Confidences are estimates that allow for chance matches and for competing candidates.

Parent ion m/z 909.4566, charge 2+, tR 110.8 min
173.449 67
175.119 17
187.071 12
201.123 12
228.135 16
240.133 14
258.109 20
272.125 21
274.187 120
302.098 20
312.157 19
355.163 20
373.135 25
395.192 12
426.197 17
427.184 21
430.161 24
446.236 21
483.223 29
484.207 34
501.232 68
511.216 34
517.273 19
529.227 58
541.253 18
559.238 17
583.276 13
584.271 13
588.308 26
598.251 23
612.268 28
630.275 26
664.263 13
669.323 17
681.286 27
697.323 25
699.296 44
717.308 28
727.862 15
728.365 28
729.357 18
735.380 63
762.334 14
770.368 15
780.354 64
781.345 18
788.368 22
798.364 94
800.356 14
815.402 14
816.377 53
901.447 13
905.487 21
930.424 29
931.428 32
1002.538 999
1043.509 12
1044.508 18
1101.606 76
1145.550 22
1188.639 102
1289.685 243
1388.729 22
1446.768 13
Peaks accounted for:
  175.119 y1 +R
  274.187 y2 +V
  446.236 y4 +GD
  517.273 y5 +A
  588.308 y6 +A
  735.380 y7 +F
  905.487 y9 +GI
  1002.538 y10 +P
  1101.606 y11 +V
  1188.639 y12 +S
  1289.685 y13 +T
  258.109 b3 +AGE
  373.135 b4 +D
  430.161 b5 +G
  529.227 b6 +V
  630.275 b7 +T
  717.308 b8 +S
  816.377 b9 +V
  511.216 b6-H2O
  612.268 b7-H2O
  699.296 b8-H2O
  798.364 b9-H2O
  501.232 a6
  187.071 internal GE
  201.123 internal VT
  272.125 internal DGV
  302.098 internal GED
What it could be:
  AGEDGVTSVPGIFAAGDVR (0.99)
Formula: C78H124N22O28
Calculated mass: 1816.8955 Da
Precursor error: +1.7 ppm
Share of listed intensity explained: 74%
Bonds covered: 14 of 18
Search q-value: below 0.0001
From protein: Thioredoxin reductase (trxB, A0ABV1DFL6)
Location: 259-277
Measured neutral mass: 1816.899 Da

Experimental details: Conditions of this sample: material: cell lysate; treatment: vehicle (DMSO); time: 4 h. Cleavage enzyme: trypsin. These spectra were measured on Orbitrap Fusion.